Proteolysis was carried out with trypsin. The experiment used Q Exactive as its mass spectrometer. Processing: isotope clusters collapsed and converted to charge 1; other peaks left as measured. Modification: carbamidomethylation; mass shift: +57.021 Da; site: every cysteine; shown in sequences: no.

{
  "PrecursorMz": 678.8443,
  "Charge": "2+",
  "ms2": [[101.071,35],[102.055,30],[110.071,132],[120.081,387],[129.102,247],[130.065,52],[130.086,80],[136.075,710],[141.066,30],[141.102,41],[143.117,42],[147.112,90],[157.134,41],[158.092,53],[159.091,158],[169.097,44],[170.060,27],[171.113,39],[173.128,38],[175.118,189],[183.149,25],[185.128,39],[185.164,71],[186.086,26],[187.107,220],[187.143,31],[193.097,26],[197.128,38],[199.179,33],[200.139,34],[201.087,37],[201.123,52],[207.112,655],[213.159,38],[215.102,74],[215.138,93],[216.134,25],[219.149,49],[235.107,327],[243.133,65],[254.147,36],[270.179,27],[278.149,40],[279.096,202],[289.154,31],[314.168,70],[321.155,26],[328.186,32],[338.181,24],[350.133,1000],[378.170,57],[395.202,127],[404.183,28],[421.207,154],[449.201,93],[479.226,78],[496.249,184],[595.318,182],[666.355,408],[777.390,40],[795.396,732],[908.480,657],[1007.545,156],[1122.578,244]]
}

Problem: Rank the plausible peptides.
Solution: AYDVIEAVTGYR, firm, 99%

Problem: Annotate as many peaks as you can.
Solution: 102.055 [Imm-E], 136.075 [Imm-Y], 143.117 [internal AV-CO], 158.092 [y1-NH3], 171.113 [internal AV], 173.128 [internal VT-CO], 175.118 [y1], 185.164 [internal VI-CO], 187.107 [internal DV-CO], 201.087 [internal EA], 201.123 [internal VT], 207.112 [a2], 213.159 [internal VI], 215.102 [internal DV], 215.138 [internal IE-CO], 235.107 [b2], 243.133 [internal IE], 279.096 [internal YD], 314.168 [internal IEA], 321.155 [y2-NH3], 328.186 [internal DVI], 338.181 [y2], 350.133 [b3], 395.202 [y3], 421.207 [a4], 449.201 [b4], 479.226 [y4-NH3], 496.249 [y4], 595.318 [y5], 666.355 [y6], 777.390 [y7-H2O], 795.396 [y7], 908.480 [y8], 1007.545 [y9], 1122.578 [y10]